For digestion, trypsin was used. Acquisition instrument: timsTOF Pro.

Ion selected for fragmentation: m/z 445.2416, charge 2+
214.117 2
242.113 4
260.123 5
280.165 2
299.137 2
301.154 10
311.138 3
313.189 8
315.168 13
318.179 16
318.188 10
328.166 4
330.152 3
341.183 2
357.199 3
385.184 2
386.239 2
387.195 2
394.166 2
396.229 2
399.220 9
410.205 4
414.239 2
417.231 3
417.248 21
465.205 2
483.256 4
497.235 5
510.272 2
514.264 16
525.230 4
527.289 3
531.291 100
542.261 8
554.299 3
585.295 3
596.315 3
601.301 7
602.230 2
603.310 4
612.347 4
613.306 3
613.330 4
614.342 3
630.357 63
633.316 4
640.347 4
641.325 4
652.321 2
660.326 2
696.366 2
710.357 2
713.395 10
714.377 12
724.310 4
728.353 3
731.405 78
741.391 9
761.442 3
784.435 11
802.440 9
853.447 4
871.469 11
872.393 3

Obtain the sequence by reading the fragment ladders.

Precursor: m/z 445.2416; charge: 2+; neutral mass: 888.469 Da.

The y ions, taken from the C-terminus, build up from water plus a proton (19.018):
y ion 318.179: +299.161 = a gap that could be L/I + W
y ion 417.248: +99.069 = V
y ion 531.291: +114.043 = N
y ion 630.357: +99.066 = V
y ion 731.405: +101.048 = T
y ion 802.440: +71.035 = A
Taking the last y ion from MH+ leaves 87.04 = S

The steps fix SATVNV[gap 299.161], where a mass stands for residues that they leave open.

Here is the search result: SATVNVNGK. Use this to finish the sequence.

NGK weighs 299.159, for the gap of 299.161.
Peptide mass: 888.466 Da (calculated).

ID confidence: 0.99
Peak labels: 214.117 internal-VN, 242.113 b3-H2O, 260.123 b3, 301.154 y3-NH3, 313.189 internal-VNV, 315.168 internal-TVN, 318.179 y3, 341.183 b4-H2O, 357.199 y7-H2O++, 385.184 internal-NVNG, 417.248 y4, 514.264 y5-NH3, 531.291 y5, 554.299 b6-H2O, 613.330 y6-NH3, 630.357 y6, 713.395 y7-H2O, 714.377 y7-NH3, 731.405 y7, 784.435 y8-H2O, 802.440 y8